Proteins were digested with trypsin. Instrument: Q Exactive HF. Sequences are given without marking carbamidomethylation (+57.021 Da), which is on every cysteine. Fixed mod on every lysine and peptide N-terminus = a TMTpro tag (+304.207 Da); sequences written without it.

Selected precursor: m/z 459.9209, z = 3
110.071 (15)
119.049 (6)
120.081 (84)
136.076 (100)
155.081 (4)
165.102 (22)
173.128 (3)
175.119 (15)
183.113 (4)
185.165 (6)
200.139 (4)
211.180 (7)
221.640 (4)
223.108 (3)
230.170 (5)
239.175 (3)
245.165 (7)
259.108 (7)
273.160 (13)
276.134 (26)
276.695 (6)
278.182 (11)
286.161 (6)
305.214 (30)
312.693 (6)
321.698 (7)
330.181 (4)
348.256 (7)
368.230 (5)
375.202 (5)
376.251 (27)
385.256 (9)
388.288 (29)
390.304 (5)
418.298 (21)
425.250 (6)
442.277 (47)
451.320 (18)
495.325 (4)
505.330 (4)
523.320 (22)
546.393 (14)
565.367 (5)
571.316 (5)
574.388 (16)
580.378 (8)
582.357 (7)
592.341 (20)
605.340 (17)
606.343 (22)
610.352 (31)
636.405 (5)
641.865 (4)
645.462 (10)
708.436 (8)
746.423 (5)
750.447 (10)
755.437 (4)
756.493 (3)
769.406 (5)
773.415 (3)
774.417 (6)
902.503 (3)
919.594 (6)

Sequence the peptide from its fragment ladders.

At charge 3+, a precursor m/z of 459.9209 gives a neutral mass of 1376.741 Da.

Beginning at water plus a proton (19.018), read the y ions from the C-terminus:
y1 175.119: +156.101 = R
y3 385.256: +210.137 = maybe L/I + P; order not shown
y4 442.277: +57.021 = G
y5 605.340: +163.063 = Y
Delta (MH+ - last y): 772.41 = a gap, left open

Series: b; read from: N-terminus; start: a proton (1.007):
b1 376.251: +375.244 = A with the terminal +304.21
b2 523.320: +147.069 = F
b3 610.352: +87.032 = S
b4 773.415: +163.063 = Y

Together the steps give AFSYYG{210.137}R, with each open stretch written as its mass.

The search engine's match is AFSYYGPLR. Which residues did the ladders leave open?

210.137 = PL (calculated 210.137)
Whole peptide: calculated 1376.741 Da, measured 1376.741.

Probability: 0.99
Ion assignments:
mz,ion
175.119,y1
385.256,y3
442.277,y4
221.640,y4^2
605.340,y5
376.251,b1
523.320,b2
610.352,b3
773.415,b4
368.230,y3-NH3
425.250,y4-NH3
592.341,b3-H2O
348.256,a1
495.325,a2
582.357,a3
155.081,int(GP)
120.081,immonium F
136.076,immonium Y
305.214,whole tag